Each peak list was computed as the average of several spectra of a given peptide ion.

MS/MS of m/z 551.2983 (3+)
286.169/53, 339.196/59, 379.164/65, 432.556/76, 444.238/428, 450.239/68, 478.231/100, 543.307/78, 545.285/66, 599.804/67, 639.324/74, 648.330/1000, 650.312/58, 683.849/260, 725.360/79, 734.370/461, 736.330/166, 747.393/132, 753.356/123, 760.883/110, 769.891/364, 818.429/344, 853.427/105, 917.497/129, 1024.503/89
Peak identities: {"b(3)": 286.17, "b(4)-H2O": 339.20, "int PGSH": 379.16, "y(4)": 444.24, "int PGSHV": 478.23, "y(5)": 543.31, "prec-H2O^3": 545.29, "y(12)^2": 599.80, "y(13)-H2O^2": 639.32, "y(13)^2": 648.33, "y(14)^2": 683.85, "y(15)-H2O^2": 725.36, "y(15)^2": 734.37, "y(7)": 747.39, "y(16)-H2O^2": 760.88, "y(16)^2": 769.89, "y(8)": 818.43, "y(9)": 917.50}
Proposed peptides:
  LATAPGSHVAGFVPEAK [99%]
Formula: C75H118N20O22
Share of listed intensity explained: 85%
Bonds covered: 10 of 16

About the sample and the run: Biological source: Zea mays. Precursors were fragmented using CID.